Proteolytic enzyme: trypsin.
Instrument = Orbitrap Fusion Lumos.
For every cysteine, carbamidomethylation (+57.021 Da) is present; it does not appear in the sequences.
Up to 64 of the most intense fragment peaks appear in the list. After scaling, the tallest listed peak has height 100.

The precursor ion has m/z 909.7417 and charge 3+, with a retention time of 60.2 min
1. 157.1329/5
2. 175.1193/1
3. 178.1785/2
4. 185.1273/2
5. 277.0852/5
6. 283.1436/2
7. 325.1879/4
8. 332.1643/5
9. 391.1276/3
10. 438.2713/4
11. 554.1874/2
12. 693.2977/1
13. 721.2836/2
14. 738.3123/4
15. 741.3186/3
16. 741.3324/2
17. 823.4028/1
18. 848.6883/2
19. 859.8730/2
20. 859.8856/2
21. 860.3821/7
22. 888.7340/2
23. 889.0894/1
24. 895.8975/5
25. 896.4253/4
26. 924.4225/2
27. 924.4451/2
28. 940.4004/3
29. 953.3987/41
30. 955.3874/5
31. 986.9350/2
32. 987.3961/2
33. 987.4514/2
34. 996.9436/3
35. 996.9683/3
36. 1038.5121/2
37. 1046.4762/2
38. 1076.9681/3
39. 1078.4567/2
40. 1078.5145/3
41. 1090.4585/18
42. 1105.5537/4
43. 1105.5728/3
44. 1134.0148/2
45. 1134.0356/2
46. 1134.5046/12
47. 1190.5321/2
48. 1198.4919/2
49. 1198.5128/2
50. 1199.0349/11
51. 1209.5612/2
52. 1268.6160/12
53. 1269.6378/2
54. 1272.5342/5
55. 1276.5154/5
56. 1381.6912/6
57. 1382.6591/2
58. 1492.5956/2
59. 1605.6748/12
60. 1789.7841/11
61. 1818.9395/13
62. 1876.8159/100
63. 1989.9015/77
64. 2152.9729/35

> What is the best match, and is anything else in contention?
AIM[Oxidation]ENYISALNSQWHPDCFVCR (near certain, 99%)

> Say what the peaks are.
ion	m/z
y15	1876.8159
y16	1989.9015
y7	953.3987
y17	2152.9729
y8	1090.4585
y12	1605.6748
y14	1789.7841
b3	332.1643
internal M[Oxidation]E	277.0852
a2	157.1329
y9	1276.5154
b6	738.3123
y17(2+)	1076.9681
y5	741.3186
internal M[Oxidation]EN	391.1276
b2	185.1273
y19(2+)	1198.5128
y13(2+)	859.8856
y16-17(2+)	986.9350
y18(2+)	1134.0148
b6-17	721.2836
y1	175.1193

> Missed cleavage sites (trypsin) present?
No, none.

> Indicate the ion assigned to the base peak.
At m/z 1876.8159 the ion is y15, which denotes the last 15 residues (SALNSQWHPDCFVCR), charge 1+.

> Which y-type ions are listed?
y1, y5, y7, y8, y9, y12, y13, y14, y15, y16, y17, y18 and y19.